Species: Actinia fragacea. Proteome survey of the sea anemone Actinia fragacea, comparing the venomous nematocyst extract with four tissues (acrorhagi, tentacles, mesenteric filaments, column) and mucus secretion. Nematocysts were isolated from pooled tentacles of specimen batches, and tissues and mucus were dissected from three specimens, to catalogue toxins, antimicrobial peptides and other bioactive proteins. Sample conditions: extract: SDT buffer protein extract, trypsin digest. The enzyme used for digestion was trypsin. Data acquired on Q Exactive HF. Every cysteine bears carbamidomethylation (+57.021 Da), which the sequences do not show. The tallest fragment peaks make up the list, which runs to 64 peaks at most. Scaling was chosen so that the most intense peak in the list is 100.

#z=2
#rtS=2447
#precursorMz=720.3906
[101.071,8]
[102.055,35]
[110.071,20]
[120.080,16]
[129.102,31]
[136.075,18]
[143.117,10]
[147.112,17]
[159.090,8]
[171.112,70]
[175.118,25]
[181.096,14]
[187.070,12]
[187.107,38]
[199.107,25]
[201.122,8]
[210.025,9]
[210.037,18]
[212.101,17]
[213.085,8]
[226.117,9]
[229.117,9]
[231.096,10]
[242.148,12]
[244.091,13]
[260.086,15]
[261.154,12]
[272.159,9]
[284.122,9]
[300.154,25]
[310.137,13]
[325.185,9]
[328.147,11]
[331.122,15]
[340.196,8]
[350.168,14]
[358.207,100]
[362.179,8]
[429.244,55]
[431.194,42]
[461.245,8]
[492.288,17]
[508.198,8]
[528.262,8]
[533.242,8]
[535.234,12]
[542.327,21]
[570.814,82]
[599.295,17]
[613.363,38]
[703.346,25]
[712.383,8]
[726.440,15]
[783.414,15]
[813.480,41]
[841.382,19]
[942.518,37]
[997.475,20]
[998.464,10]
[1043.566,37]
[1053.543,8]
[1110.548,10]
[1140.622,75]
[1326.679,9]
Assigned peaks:
- y(1), 147.11
- y(2), 261.15
- y(3), 358.21
- y(4), 429.24
- y(5), 542.33
- y(6), 613.36
- y(7), 726.44
- y(8), 813.48
- y(9), 942.52
- y(10), 1043.57
- y(11), 1140.62
- y(11)²⁺, 570.81
- y(13), 1326.68
- b(2), 171.11
- b(3), 300.15
- y(1)-H2O, 129.10
- y(3)-H2O, 340.20
- a(2), 143.12
- a(3), 272.16
- PT-H2O internal, 181.10
- GE internal, 187.07
- PT internal, 199.11
- SL internal, 201.12
- PN internal, 212.10
- TE-H2O internal, 213.09
- TE internal, 231.10
- GEP internal, 284.12
- EPT-H2O internal, 310.14
- EPT internal, 328.15
- PTESL internal, 528.26
- imm(E), 102.06
Peptide: LGEPTESLALAPNK 0.99
Modifications: none
Calculated monoisotopic mass: 1438.7668 Da
Matched intensity: 64%
Bonds covered: 13 of 13
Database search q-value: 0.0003
Neutral mass: 1438.767 Da